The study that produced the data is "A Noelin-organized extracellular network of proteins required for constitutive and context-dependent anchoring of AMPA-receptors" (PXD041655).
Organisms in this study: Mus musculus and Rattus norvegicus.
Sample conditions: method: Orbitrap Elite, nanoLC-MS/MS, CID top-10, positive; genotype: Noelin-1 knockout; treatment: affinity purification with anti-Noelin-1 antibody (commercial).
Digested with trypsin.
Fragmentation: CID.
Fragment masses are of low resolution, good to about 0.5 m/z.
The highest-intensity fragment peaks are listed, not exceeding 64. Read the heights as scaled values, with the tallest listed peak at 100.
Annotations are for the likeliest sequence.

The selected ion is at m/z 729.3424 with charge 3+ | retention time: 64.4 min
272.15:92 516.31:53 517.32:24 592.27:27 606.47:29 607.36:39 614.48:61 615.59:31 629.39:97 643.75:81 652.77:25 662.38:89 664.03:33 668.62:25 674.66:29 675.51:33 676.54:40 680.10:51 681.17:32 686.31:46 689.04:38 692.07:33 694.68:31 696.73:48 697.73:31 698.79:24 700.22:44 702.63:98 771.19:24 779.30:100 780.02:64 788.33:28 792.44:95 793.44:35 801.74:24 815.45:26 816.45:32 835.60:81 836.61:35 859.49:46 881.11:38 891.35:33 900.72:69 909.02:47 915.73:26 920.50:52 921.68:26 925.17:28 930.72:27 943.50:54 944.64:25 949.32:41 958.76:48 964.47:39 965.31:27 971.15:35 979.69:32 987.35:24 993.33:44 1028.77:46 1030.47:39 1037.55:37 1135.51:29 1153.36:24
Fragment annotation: y2 (272.15), y4 (516.31), y5 (629.39), y6 (792.44), y7 (920.50), y11 2+ (676.54), b5 (607.36), b13 2+ (779.30), b15 2+ (900.72), b10-H2O (1135.51), b12-H2O 2+ (689.04), y4 isotope (517.32), y6 isotope (793.44), y7 isotope (921.68)
Possible peptides:
- VQDTYLDC(cam)GTLQYLEDPR - almost certain, 99%
Modifications: carbamidomethylation on C8
Calculated monoisotopic mass: 2184.9997 Da
Precursor error: +2.6 ppm
Cleavages seen: 8 of 17
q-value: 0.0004
Neutral mass: 2185.005 Da